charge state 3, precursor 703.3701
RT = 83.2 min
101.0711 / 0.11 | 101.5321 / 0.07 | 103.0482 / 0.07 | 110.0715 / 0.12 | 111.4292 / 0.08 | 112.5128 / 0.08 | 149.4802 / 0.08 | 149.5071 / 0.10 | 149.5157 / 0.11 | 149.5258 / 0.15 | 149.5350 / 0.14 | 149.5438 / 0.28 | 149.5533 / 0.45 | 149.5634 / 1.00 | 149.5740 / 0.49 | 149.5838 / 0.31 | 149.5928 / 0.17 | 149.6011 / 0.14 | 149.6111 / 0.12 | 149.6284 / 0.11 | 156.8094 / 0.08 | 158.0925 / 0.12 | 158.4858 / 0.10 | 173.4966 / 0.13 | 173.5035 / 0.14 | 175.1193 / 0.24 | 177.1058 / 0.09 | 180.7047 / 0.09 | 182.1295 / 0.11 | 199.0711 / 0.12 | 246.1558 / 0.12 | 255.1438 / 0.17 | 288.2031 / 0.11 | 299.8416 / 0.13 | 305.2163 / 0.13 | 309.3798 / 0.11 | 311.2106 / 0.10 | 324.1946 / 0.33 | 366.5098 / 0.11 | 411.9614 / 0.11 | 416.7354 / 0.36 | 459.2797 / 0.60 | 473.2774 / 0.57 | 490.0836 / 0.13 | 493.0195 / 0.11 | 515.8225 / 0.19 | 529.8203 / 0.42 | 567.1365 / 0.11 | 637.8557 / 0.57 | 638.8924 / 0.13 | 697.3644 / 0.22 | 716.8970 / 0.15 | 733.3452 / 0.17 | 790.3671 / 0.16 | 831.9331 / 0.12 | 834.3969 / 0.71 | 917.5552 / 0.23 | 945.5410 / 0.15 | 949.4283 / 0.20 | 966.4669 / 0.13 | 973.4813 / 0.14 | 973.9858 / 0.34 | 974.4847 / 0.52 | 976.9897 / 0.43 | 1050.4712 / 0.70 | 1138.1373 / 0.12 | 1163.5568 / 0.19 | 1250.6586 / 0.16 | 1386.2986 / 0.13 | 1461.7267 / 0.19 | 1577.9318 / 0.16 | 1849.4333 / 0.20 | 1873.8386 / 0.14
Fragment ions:
mz,ion
175.1193,y1
733.3452,y7
834.3969,y8
949.4283,y9
1050.4712,y10
1163.5568,y11
1461.7267,y14
324.1946,b3(2+)
416.7354,b5(2+)
945.5410,b6
473.2774,b6(2+)
529.8203,b7(2+)
637.8557,b9(2+)
716.8970,b11(2+)
831.9331,b13(2+)
158.0925,y1-NH3
255.1438,y2-NH3
917.5552,a6
697.3644,parent-H2O(3+)
305.2163,cleaved tag
Ranked matches:
  [TMTpro]-RADANLLTDTGTESSPR 99%
Modified residues: a TMTpro tag on the N-terminus
Theoretical neutral mass: 2107.0830 Da
Measured neutral mass: 2107.088 Da

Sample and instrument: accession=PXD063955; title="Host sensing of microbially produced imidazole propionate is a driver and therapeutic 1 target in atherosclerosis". The sample analysed here came from Mus musculus. Proteolysis was carried out with trypsin. Mass spectrometer: Orbitrap Fusion. Fragmentation method: HCD.